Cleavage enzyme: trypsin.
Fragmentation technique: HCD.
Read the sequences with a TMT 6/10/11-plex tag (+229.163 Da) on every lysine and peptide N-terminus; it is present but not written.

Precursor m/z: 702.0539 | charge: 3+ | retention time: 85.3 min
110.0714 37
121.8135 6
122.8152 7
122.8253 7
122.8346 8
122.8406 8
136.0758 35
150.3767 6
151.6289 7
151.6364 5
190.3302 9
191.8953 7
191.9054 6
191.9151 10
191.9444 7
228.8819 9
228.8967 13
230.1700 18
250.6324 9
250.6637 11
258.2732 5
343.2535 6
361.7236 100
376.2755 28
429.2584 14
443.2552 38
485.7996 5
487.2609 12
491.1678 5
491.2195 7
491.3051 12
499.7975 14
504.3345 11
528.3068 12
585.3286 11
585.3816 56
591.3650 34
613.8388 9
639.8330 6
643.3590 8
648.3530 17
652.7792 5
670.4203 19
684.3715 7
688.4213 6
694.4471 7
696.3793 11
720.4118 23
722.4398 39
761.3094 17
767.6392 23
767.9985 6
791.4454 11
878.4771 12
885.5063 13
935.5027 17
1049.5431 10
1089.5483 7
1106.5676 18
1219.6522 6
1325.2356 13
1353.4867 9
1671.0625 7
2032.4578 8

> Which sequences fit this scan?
{"IIEHYLGNGSAESQK": "near certain"}

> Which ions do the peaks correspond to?
376.2755 y1 +K; 504.3345 y2 +Q; 591.3650 y3 +S; 720.4118 y4 +E; 791.4454 y5 +A; 878.4771 y6 +S; 935.5027 y7 +G; 1049.5431 y8 +N; 1106.5676 y9 +G; 1219.6522 y10 +L; 343.2535 b1 +I; 585.3816 b3 +IE; 722.4398 b4 +H; 361.7236 b4++; 885.5063 b5 +Y; 443.2552 b5++; 499.7975 b6++ +L; 528.3068 b7++ +G; 585.3286 b8++ +N; 613.8388 b9++ +G; 648.3530 b10-H2O++; 694.4471 a4; 696.3793 p-NH3+++; 110.0714 immonium H; 136.0758 immonium Y; 230.1700 whole tag

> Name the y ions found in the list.
y1, y2, y3, y4, y5, y6, y7, y8, y9 and y10.